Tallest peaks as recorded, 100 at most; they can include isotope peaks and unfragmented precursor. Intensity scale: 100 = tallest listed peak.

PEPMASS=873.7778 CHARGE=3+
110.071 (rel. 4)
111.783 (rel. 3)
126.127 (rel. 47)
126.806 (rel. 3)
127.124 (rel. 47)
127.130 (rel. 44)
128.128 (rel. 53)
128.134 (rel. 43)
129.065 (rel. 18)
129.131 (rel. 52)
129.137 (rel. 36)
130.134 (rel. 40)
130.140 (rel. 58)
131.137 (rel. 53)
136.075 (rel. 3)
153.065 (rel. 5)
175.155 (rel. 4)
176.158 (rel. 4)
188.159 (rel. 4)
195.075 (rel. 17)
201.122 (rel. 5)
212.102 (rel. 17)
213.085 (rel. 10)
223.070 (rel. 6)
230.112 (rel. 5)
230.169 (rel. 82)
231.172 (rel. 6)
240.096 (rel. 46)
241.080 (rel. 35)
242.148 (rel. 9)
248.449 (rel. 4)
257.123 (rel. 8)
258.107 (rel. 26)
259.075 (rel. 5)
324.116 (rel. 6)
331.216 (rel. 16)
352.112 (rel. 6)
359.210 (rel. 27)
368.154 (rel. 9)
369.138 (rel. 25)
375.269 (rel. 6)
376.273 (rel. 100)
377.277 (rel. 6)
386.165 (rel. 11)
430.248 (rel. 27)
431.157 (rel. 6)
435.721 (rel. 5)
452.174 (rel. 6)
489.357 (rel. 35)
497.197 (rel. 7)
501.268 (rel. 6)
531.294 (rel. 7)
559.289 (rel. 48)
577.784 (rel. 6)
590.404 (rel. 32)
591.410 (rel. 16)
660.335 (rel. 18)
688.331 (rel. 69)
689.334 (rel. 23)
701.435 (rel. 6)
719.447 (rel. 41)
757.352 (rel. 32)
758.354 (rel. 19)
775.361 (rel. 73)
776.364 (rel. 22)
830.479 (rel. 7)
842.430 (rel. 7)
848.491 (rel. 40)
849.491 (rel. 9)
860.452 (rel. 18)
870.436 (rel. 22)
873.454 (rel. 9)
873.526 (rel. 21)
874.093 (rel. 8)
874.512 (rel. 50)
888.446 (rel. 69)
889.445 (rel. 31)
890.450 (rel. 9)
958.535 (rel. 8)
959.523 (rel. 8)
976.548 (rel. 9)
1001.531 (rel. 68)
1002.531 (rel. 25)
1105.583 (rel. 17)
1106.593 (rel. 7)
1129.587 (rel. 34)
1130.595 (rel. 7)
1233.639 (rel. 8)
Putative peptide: [TMT6plex]-EAEESLLQQEQEQEETLK[TMT6plex] (secure)
Molecular formula: C105[13C]8H185N25[15N]2O43
Calculated monoisotopic mass: 2618.3329 Da
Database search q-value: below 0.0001
From protein: GRIP1-associated protein 1 (Gripap1, Q9JHZ4)
Species: Rattus norvegicus
Measured neutral mass: 2618.312 Da
Order taken from the database: Q9-E10
Peak identities:
376.273 → y1
489.357 → y2
590.404 → y3
719.447 → y4
848.491 → y5
976.548 → y6
1105.583 → y7
1233.639 → y8
359.210 → b1
430.248 → b2
559.289 → b3
688.331 → b4
775.361 → b5
888.446 → b6
1001.531 → b7
1129.587 → b8
701.435 → y4-H2O
830.479 → y5-H2O
958.535 → y6-H2O
959.523 → y6-NH3
757.352 → b5-H2O
870.436 → b6-H2O
331.216 → a1
531.294 → a3
660.335 → a4
860.452 → a6
201.122 → internal SL
230.112 → internal QE-CO
240.096 → internal QE-H2O
242.148 → internal LQ
257.123 → internal QQ
258.107 → internal QE
368.154 → internal QQE-H2O
386.165 → internal QQE
230.169 → whole tag
126.127 → reporter ion
127.124 → reporter ion
127.130 → reporter ion
128.128 → reporter ion
128.134 → reporter ion
129.131 → reporter ion
129.137 → reporter ion
130.134 → reporter ion
130.140 → reporter ion
131.137 → reporter ion
231.172 → whole tag isotope
377.277 → y1 isotope
591.410 → y3 isotope
689.334 → b4 isotope
758.354 → b5-H2O isotope
776.364 → b5 isotope
849.491 → y5 isotope
889.445 → b6 isotope
890.450 → b6 2nd isotope
1002.531 → b7 isotope
1106.593 → y7 isotope
1130.595 → b8 isotope

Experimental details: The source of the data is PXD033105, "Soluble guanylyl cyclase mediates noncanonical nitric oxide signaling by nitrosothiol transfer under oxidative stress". Species listed for the study: Mus musculus and Rattus norvegicus. Protease: trypsin. Which instrument? Q Exactive HF.